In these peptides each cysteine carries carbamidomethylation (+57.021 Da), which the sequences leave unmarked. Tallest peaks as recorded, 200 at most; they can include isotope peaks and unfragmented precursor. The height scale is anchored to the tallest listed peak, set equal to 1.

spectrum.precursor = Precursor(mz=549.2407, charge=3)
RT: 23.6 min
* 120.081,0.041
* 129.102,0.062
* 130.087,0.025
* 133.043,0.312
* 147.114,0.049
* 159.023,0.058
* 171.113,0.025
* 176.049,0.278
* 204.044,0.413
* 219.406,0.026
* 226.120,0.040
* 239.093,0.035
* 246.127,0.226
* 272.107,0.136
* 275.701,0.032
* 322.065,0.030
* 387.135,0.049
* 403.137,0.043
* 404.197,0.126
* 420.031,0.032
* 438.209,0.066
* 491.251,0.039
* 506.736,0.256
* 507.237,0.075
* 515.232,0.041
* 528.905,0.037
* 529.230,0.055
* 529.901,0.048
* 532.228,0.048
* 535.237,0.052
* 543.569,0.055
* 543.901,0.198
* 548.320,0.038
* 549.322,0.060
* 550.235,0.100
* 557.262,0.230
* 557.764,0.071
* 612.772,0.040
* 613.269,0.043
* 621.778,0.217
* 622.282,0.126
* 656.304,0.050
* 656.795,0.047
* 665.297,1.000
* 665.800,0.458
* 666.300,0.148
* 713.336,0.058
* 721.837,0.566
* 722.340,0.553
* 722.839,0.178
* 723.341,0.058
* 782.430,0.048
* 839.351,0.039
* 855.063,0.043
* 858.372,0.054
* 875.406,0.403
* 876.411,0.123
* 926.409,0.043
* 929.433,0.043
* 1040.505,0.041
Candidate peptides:
1. [+43.0058]-CLSETHGEREPCK (0.99)
Mods: carbamylation on the N-terminus; Formula: C64H104N22O25S2; Precursor error: +1.1 ppm; Share of listed intensity explained: 78%; Backbone bonds with an ion: 8 of 12; Species: Homo sapiens
Peaks accounted for:
- 147.114: y1
- 404.197: y3
- 875.406: y7
- 438.209: y7^2
- 506.736: y8^2
- 557.262: y9^2
- 621.778: y10^2
- 665.297: y11^2
- 721.837: y12^2
- 204.044: b1
- 129.102: y1-18
- 130.087: y1-17
- 515.232: y4-18
- 858.372: y7-17
- 612.772: y10-18^2
- 613.269: y10-17^2
- 713.336: y12-17^2
- 176.049: a1
- 543.569: precursor-17^3
- 387.135: int EPC
- 133.043: immonium C(cam)
- 507.237: y8^2 isotope
- 557.764: y9^2 isotope
- 622.282: y10^2 isotope
- 665.800: y11^2 isotope
- 666.300: y11^2 2nd isotope
- 722.340: y12^2 isotope
- 722.839: y12^2 2nd isotope
- 723.341: y12^2 3rd isotope
- 876.411: y7 isotope

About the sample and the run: The sample was obtained from Homo sapiens. Recorded for this sample: strain: U2OS; extract: His10-SUMO-2 conjugate purification (denaturing). Protease for the digest: trypsin. MS/MS fragmentation: HCD.